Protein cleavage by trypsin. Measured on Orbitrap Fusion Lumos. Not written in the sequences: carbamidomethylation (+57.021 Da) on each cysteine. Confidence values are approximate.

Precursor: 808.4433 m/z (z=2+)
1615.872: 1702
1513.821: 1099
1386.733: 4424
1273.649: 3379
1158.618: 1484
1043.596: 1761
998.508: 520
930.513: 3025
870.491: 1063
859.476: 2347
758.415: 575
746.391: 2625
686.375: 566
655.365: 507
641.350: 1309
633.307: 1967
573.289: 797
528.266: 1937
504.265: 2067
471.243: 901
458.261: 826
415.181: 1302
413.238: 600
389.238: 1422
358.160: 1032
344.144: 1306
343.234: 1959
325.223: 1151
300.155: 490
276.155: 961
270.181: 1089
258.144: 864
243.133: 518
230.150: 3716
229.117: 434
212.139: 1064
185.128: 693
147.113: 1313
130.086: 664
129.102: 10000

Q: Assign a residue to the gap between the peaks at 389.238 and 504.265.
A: They sit 115.027 apart, and that matches aspartate (D) (residue mass 115.027).

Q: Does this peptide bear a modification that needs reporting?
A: Nope.

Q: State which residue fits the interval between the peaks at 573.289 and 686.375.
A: They sit 113.086 apart, and that matches leucine or isoleucine (L/I) (residue mass 113.084).

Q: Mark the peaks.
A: y1 147.113, y2 276.155, y3 389.238, y4 504.265, y5 633.307, y6 746.391, y7 859.476, y8 930.513, y9 1043.596, y10 1158.618, y11 1273.649, y12 1386.733, b2 230.150, b3 343.234, b4 458.261, b5 573.289, b6 686.375, b8 870.491, y1-H2O 129.102, y1-NH3 130.086, y2-H2O 258.144, b2-H2O 212.139, b3-H2O 325.223, precursor 1615.872, LA internal 185.128, LD internal 229.117, LE internal 243.133, DLA internal 300.155, LDD internal 344.144, LED internal 358.160, DLAL internal 413.238, DDLA internal 415.181, LLED internal 471.243

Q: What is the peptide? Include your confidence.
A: TKLDDLALLEDLEK (0.99)

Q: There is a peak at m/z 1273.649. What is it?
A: Peak m/z 1273.649 -> y11: the last 11 residues (DDLALLEDLEK), charge 1+.

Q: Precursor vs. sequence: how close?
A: m/z calculated: 808.4431. Resulting error: +0.3 ppm.